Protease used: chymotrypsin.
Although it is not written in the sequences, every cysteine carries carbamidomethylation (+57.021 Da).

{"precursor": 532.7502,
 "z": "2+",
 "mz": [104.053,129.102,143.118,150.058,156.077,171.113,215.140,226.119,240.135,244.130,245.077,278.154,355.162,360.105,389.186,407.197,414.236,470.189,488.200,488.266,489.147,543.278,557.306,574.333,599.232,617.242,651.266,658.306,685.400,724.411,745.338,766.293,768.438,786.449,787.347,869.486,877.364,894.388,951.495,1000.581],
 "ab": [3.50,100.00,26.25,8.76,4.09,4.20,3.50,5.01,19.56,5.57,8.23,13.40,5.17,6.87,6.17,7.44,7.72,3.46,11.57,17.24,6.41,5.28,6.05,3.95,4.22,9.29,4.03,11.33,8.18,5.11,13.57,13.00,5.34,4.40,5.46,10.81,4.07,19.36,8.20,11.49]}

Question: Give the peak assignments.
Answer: 150.058: y1 +M, 278.154: y2 +K, 407.197: y3 +E, 651.266: y5 +ED, 766.293: y6 +D, 894.388: y7 +K, 171.113: b2 +GL, 414.236: b4 +KD, 543.278: b5 +E, 658.306: b6 +D, 787.347: b7 +E, 389.186: y3-18, 877.364: y7-17, 143.118: a2, 360.105: int DED, 488.200: int KDED, 489.147: int DEDE, 104.053: immonium M

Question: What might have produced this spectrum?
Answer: GLKDEDEKM
How sure: 99%

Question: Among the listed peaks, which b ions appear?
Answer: b2, b4, b5, b6 and b7.